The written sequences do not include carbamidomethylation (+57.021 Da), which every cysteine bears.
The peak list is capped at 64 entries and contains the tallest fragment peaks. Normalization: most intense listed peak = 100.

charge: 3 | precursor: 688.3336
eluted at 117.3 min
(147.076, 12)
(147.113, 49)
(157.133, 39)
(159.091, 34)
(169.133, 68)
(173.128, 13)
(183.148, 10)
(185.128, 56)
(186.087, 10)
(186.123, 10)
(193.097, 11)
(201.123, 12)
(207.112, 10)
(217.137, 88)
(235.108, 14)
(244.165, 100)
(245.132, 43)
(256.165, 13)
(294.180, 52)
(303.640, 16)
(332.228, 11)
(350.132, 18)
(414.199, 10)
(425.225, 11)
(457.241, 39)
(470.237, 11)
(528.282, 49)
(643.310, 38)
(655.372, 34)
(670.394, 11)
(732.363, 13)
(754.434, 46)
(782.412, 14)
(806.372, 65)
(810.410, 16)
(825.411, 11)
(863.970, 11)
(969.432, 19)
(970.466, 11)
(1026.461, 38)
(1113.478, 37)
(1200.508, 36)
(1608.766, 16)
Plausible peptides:
#1 IMLGTFSLSSGYYDAYFK (99%)
Mods: none
Chemical formula: C98H139N19O28S
Error: +1.6 ppm
Cleavages seen: 11 of 17
Protein: Glutamyl-tRNA(Gln) amidotransferase subunit A (gatA, Q8DSG5)
Order taken from the database: I1-M2, L3-L8
What each peak is: 147.11 y1 | 294.18 y2 | 457.24 y3 | 528.28 y4 | 643.31 y5 | 806.37 y6 | 969.43 y7 | 1026.46 y8 | 1113.48 y9 | 1200.51 y10 | 245.13 b2 | 732.36 b7-H2O | 217.14 a2 | 173.13 internal-SL-CO | 201.12 internal-SL | 207.11 internal-FS-CO | 235.11 internal-FS | 350.13 internal-YDA

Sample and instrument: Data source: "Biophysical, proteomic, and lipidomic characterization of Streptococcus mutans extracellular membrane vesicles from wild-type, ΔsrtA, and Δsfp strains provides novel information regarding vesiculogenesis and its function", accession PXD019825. The sample was obtained from Streptococcus mutans serotype C. Recorded for this sample: material: cytoplasmic membrane; medium: Terleckyj defined medium; genotype: srtA deletion. Digestion of the proteins employed trypsin. Instrument = Q Exactive HF.